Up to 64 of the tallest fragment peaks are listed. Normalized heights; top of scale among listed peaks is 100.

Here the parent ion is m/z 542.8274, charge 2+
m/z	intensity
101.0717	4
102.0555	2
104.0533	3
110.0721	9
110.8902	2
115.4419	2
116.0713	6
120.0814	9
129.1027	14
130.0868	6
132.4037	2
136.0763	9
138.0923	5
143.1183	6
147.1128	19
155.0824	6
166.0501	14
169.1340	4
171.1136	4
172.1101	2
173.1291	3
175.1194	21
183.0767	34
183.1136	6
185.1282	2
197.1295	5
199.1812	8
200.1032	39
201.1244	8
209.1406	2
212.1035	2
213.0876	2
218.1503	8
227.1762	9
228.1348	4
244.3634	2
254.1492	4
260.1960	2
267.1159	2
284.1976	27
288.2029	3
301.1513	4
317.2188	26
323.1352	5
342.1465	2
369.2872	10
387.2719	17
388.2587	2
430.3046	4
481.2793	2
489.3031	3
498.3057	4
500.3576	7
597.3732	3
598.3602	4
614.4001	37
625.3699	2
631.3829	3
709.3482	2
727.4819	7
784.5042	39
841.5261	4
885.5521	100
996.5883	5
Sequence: AQTGINIVLR [very strong, 99%]
Modifications: none
Elemental formula: C47H85N15O14
Calculated mass: 1083.6400 Da
Error: +0.2 ppm
Protein match: Chaperonin GroEL (groEL, P28598)
Location: 433-442
Organism: Bacillus subtilis
Precursor neutral mass: 1083.640 Da
Termini: one end was not made by the enzyme
Ions assigned: imm(Q) 101.0717, internal-GI-CO 143.1183, internal-GI 171.1136, a2 172.1101, y1 175.1194, b2-NH3 183.0767, b2 200.1032, internal-IN 228.1348, y2 288.2029, b3 301.1513, y3 387.2719, y9-H2O^2+ 498.3057, y4 500.3576, y5-NH3 597.3732, y5 614.4001, y6 727.4819, y7 784.5042, y8 885.5521, y9-NH3 996.5883

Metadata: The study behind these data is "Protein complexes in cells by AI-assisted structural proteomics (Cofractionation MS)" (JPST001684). Sampled organism(s): Bacillus subtilis subsp. subtilis str. 168. Cleaved with trypsin. Spectra were acquired on Q Exactive.